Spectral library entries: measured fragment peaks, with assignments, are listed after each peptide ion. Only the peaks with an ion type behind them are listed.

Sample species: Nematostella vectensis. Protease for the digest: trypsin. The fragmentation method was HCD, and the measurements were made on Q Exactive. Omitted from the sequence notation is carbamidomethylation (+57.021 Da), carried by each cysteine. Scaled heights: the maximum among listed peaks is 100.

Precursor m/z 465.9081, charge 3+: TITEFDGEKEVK
102.056/15 = Imm-E
120.081/20 = Imm-F
129.103/58 = y1-H2O
130.087/14 = y1-NH3
147.113/22 = y1
187.145/100 = a2
197.129/24 = b2-H2O
215.139/17 = b2
229.155/6 = y2-NH3
246.182/9 = y2
476.246/8 = y8^2+
531.760/5 = y9-H2O^2+
591.289/11 = y10^2+
689.385/9 = y6
804.412/10 = y7
951.478/15 = y8
Assignment confidence: very high, 99%

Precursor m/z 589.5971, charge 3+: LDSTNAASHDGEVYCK
129.103/100 = y1-H2O
130.087/21 = y1-NH3
133.044/19 = Imm-C(cam)
136.076/41 = Imm-Y
143.082/4 = internal AA
147.113/36 = y1
158.093/6 = internal NA-CO
159.077/6 = internal AS
161.093/7 = internal ST-CO
171.077/9 = internal ST-H2O
175.072/3 = internal DS-CO
186.088/18 = internal NA
187.072/8 = internal GE
189.087/10 = internal ST
201.124/91 = a2
203.067/7 = internal DS
216.098/7 = internal TN
225.099/12 = internal SH
229.119/78 = b2
257.126/6 = internal NAA
287.136/6 = internal TNA
289.134/7 = y2-H2O
303.131/10 = internal STN
307.145/53 = y2
324.103/3 = internal YC
374.169/13 = internal STNA
399.193/3 = b4-H2O
470.208/32 = y3
504.216/13 = y8^2+
547.733/11 = y9^2+
569.280/15 = y4
583.247/13 = y10^2+
618.773/15 = y11^2+
667.282/7 = y12-NH3^2+
675.793/23 = y12^2+
717.810/6 = y13-NH3^2+
726.320/10 = y13^2+
755.339/20 = y6
761.322/6 = y14-NH3^2+
769.834/52 = y14^2+
818.839/15 = y15-NH3^2+
827.345/32 = y15^2+
870.367/23 = y7
1007.427/19 = y8
1069.456/9 = b11
1094.459/27 = y9
1165.495/20 = y10
1236.541/7 = y11
Assignment confidence: very high, 99%

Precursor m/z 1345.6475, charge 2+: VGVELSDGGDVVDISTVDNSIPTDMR
211.146/3 = internal IP
306.160/31 = y2
385.211/6 = b4
399.225/4 = internal GVEL
619.288/100 = y5
819.405/5 = y7
929.421/11 = b10
933.449/14 = y8
1010.486/3 = b11-H2O
1028.489/5 = b11
1048.481/17 = y9
1127.559/4 = b12
1242.570/4 = b13
1248.579/10 = y11
1318.601/4 = y12-NH3
1335.633/23 = y12
1448.725/5 = y13
1563.752/22 = y14
1662.795/5 = y15
1761.872/4 = y16
2192.988/10 = y21
Assignment confidence: high, 90%